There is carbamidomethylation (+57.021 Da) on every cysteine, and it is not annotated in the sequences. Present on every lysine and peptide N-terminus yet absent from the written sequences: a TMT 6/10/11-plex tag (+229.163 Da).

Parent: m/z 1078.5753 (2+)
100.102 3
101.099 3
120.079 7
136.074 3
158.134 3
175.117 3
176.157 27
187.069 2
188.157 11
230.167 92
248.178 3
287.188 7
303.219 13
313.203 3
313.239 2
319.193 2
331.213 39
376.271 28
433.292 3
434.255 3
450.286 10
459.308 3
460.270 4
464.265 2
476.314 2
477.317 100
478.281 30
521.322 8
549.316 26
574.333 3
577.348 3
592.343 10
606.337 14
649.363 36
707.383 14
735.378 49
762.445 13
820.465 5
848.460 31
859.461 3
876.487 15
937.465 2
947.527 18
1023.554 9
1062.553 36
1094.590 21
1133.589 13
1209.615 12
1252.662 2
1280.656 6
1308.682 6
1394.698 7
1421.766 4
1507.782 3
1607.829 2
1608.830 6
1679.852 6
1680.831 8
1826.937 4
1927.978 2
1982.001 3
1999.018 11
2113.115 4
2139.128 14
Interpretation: TFAGQ[Deamidated]LVDAFNIGDTK
Estimated probability: 99%
Modified residues: deamidation on Q5; Formula: C92[13C]8H156N20[15N]2O30; Explained intensity: 83%; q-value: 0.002; Stretches of unproven order: none
Peak identities:
y(2): 477.317
intact tag: 230.167
b(5): 735.378
b(1): 331.213
b(8): 1062.553
y(4): 649.363
b(6): 848.460
b(2): 478.281
y(1): 376.271
b(3): 549.316
y(8): 1094.590
b(7): 947.527
y(6): 876.487
b(4): 606.337
a(5): 707.383
a(1): 303.219
y(5): 762.445
b(9): 1133.589
y(9): 1209.615
a(2): 450.286
y(3): 592.343
y(7): 1023.554
a(3): 521.322
b(11): 1394.698
immonium F: 120.079
y(10): 1308.682
b(10): 1280.656
a(6): 820.465
y(11): 1421.766
b(2)-H2O: 460.270
b(12): 1507.782
y(6)-NH3: 859.461
y(2)-H2O: 459.308
y(3)-H2O: 574.333
y(13): 1607.829
a(10): 1252.662
int(GQ[Deamidated]): 187.069

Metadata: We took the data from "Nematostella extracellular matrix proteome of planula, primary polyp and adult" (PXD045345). The sample is from Nematostella vectensis. Experimental condition: material: decellularized mesoglea (extracellular matrix). Proteolysis was carried out with trypsin. Spectrometer: Q Exactive.